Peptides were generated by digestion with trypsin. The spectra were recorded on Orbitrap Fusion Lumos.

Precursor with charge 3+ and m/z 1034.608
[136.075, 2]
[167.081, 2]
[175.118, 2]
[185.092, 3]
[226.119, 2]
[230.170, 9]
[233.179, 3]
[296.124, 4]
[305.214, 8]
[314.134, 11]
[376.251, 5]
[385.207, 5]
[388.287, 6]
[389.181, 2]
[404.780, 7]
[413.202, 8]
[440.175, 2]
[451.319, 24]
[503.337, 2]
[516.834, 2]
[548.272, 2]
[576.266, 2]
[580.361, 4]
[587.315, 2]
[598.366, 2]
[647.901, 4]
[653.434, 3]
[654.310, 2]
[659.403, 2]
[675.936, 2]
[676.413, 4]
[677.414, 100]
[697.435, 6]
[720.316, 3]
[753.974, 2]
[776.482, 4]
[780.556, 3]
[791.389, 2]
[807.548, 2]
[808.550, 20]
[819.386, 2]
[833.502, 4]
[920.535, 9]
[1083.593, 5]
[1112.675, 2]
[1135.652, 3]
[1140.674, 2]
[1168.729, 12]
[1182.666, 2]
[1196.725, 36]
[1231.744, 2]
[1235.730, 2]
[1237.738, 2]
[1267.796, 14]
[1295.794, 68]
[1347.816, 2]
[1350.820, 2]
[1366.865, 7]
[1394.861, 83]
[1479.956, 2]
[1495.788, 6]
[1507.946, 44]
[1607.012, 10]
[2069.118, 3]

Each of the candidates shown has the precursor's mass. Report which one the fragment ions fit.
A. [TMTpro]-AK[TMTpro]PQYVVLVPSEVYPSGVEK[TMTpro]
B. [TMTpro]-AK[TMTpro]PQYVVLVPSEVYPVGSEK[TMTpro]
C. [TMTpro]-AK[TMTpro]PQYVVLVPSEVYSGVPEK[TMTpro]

Answer: C
The matched b and y ions number 15 for A, 15 for B and 17 for C.

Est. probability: 99%
Annotated peaks: imm(Y) 136.075; int(PS-18) 167.081; int(PS) 185.092; int(PQ) 226.119; int(PSE-18) 296.124; whole tag 305.214; int(PSE) 314.134; b(1) 376.251; int(PQY) 389.181; b(2)^2+ 404.780; int(VPSE) 413.202; y(1) 451.319; int(PSEVY) 576.266; y(2) 580.361; int(PQYVV) 587.315; y(3)-18 659.403; y(3) 677.414; y(4) 776.482; a(2) 780.556; b(2) 808.550; y(5) 833.502; y(6) 920.535; y(7) 1083.593; a(5) 1168.729; y(8) 1182.666; b(5) 1196.725; a(6) 1267.796; b(6) 1295.794; a(7) 1366.865; b(7) 1394.861; a(8) 1479.956; y(11) 1495.788; b(8) 1507.946; b(9) 1607.012